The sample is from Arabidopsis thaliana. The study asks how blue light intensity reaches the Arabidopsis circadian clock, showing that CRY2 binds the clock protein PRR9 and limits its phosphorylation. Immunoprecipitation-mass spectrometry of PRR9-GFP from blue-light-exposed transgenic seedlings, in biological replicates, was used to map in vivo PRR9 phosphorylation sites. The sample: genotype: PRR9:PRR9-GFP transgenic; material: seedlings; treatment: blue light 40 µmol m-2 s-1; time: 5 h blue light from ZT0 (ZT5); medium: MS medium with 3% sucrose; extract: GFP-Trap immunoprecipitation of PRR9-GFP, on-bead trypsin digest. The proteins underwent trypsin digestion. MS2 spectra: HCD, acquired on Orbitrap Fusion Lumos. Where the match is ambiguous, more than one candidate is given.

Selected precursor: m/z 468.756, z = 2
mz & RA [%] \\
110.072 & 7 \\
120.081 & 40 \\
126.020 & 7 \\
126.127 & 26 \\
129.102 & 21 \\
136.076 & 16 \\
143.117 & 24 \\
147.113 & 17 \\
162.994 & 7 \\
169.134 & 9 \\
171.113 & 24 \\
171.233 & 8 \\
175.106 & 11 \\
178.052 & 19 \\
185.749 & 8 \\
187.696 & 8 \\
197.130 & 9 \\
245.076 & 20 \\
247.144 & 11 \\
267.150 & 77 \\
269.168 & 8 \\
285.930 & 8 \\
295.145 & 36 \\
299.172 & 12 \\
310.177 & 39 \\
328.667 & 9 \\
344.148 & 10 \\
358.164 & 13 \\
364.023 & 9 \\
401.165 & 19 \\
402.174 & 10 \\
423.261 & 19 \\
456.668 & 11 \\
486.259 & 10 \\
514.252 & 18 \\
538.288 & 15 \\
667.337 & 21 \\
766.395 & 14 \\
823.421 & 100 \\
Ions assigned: 147.113: y1 +K, 310.177: y2 +Y, 423.261: y3 +L, 538.288: y4 +D, 667.337: y5 +E, 766.395: y6 +V, 823.421: y7 +G, 171.113: b2 +IG, 514.252: b5 +VED, 129.102: y1-H2O, 143.117: a2, 486.259: a5, 245.076: ED internal, 344.148: VED internal, 358.164: EDL internal, 401.165: GVED internal, 136.076: imm. Y
Top candidate: IGVEDLYK (high, 99%)
Formula: C43H69N9O14 | Explained intensity: 53%